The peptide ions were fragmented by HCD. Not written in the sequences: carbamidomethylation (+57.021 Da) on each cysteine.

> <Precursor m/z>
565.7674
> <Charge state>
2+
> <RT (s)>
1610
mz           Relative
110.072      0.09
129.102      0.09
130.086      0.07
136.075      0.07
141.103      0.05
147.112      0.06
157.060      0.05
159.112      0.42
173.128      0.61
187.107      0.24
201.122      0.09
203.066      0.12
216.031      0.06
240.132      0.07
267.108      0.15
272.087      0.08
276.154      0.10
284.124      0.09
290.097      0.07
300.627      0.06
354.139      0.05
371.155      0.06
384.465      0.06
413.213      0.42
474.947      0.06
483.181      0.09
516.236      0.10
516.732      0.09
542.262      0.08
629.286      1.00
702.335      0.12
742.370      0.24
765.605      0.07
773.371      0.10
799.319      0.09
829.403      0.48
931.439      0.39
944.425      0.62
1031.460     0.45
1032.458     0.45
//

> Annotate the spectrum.
y5 at 629.29, y8 at 944.43, int. SL-CO at 173.13, y7 at 829.40, y9 M+1 at 1032.46, y9 at 1031.46, y3 at 413.21, a2 at 159.11, y6 at 742.37, b2 at 187.11, int. EH at 267.11, int. SD at 203.07, y2 at 276.15, y9++ at 516.24, b3-H2O at 284.12, immonium H at 110.07, int. SEHE at 483.18, y1-H2O at 129.10, int. SL at 201.12, int. SDS-H2O at 272.09, y1-NH3 at 130.09, int. SDS at 290.10, y1 at 147.11, b4-H2O at 371.16, int. SEH at 354.14

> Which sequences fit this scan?
  VSDSLSEHEK (confidence 99%)

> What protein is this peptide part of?
Zinc finger RNA-binding protein (ZFR, Q96KR1), residues 758 to 767.

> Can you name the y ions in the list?
y1, y2, y3, y5, y6, y7, y8 and y9.